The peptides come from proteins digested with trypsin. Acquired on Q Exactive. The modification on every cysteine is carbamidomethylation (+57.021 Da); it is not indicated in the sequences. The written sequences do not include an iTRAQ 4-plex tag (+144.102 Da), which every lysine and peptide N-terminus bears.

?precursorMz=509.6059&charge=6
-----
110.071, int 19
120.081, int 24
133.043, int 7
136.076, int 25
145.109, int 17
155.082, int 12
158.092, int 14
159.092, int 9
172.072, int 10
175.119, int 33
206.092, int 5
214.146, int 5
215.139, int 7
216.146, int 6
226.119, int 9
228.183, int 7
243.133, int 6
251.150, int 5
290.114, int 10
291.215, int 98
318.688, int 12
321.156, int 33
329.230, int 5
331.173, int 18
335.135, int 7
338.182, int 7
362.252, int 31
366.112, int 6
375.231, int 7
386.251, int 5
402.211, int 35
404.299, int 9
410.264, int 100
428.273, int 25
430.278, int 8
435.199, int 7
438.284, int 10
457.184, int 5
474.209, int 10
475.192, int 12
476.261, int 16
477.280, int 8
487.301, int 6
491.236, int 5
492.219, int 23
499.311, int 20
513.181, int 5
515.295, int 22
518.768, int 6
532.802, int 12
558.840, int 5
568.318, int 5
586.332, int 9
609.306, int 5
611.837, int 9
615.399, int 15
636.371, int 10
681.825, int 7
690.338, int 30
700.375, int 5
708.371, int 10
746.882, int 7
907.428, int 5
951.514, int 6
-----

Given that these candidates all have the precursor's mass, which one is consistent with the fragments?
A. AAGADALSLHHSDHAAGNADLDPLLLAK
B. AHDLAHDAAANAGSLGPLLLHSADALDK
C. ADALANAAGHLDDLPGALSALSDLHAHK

The answer is C. Count the b and y ions that match: 3 for A, 2 for B and 20 for C.

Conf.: 0.99
Fragment matches: H immonium (110.071), intact tag (145.109), PG internal (155.082), b1 (216.146), PGA internal (226.119), HL internal (251.150), y1 (291.215), y4++ (318.688), b2 (331.173), y5++ (375.231), b3 (402.211), y2-H2O (410.264), y2 (428.273), y7++ (476.261), a4 (487.301), y3 (499.311), b4 (515.295), b10++ (518.768), y8++ (532.802), y9++ (568.318), b5 (586.332), y10++ (611.837), y4 (636.371), b13-NH3++ (681.825), b13++ (690.338), b6 (700.375), b14++ (746.882), y7 (951.514)